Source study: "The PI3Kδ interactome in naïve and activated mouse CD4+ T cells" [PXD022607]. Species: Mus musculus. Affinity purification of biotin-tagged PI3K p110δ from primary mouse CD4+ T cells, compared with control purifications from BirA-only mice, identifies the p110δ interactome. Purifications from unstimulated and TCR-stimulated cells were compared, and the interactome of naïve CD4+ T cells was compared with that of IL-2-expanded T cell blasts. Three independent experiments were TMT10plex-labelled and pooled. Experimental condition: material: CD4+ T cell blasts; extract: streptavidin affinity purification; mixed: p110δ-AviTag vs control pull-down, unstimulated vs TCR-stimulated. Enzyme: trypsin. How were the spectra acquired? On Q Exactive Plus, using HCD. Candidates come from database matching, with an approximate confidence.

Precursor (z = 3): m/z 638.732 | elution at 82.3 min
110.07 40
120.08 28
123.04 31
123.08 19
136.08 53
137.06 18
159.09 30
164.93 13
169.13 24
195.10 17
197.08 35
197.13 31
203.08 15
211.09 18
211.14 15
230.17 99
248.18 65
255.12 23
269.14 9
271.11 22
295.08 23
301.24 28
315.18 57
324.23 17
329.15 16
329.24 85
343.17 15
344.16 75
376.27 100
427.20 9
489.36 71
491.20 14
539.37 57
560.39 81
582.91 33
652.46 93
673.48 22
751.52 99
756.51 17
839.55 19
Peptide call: (+229.16)-VPIIVPVM(+15.99)M(+15.99)LAIK(+229.16) (prob. 99%)
Modified residues: a TMT 6/10/11-plex tag on the N-terminus, oxidation on M8, oxidation on M9 and a TMT 6/10/11-plex tag on K13
Monoisotopic mass: 1913.1863 Da
Share of listed intensity explained: 62%
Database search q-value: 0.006
Protein match: AP-3 complex subunit beta-1 (Ap3b1, Q9Z1T1)
Measured neutral mass: 1913.174 Da
Peaks accounted for:
169.13,int(VP-CO)
197.13,int(VP)
211.14,int(PI)
230.17,cleaved tag
295.08,int(M(+15.99)M(+15.99))
301.24,a1+
324.23,int(PII)
329.24,b1+
344.16,int(PVM(+15.99))
376.27,y1+
489.36,y2+
491.20,int(PVM(+15.99)M(+15.99))
539.37,b3+
560.39,y3+
652.46,b4+
673.48,y4+
751.52,b5+
756.51,y5-CH4SO+